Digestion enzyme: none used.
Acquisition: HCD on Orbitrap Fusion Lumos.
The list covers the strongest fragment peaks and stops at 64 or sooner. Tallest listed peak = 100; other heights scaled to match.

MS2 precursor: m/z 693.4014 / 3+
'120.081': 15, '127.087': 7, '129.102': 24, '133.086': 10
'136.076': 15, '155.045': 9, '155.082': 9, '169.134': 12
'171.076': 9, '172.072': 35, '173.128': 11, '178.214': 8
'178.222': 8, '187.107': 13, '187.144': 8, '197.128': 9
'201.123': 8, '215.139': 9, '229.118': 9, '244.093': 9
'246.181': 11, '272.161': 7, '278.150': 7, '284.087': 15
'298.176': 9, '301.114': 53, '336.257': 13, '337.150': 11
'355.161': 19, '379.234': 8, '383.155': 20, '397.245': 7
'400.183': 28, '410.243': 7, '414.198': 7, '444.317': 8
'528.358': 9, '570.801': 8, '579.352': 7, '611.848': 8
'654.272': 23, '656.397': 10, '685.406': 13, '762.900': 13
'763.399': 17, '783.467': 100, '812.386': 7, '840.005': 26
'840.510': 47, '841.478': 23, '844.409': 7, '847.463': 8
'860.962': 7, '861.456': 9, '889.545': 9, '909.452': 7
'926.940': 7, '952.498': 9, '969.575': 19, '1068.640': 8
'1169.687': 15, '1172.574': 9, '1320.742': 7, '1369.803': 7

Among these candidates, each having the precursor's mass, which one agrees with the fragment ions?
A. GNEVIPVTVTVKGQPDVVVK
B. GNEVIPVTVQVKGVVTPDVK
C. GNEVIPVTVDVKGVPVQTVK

The answer is A. The matched b and y ions number 16 for A, 11 for B and 10 for C.

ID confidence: 0.99
Fragment assignments: 129.102 [y1-18], 155.045 [b2-17], 169.134 [int(PV-28)], 172.072 [b2], 173.128 [y3^2+], 197.128 [int(PV)], 201.123 [int(VT)], 229.118 [int(EV)], 244.093 [int(NE)], 246.181 [y2], 284.087 [b3-17], 298.176 [int(PVT)], 301.114 [b3], 383.155 [b4-17], 397.245 [int(PVTV)], 400.183 [b4], 444.317 [y4], 656.397 [y6], 685.406 [y13^2+], 783.467 [y15^2+], 840.005 [y16^2+], 840.510 [y16^2+ M+1], 841.478 [y8], 889.545 [y17^2+], 969.575 [y9], 1068.640 [y10], 1169.687 [y11], 1369.803 [y13]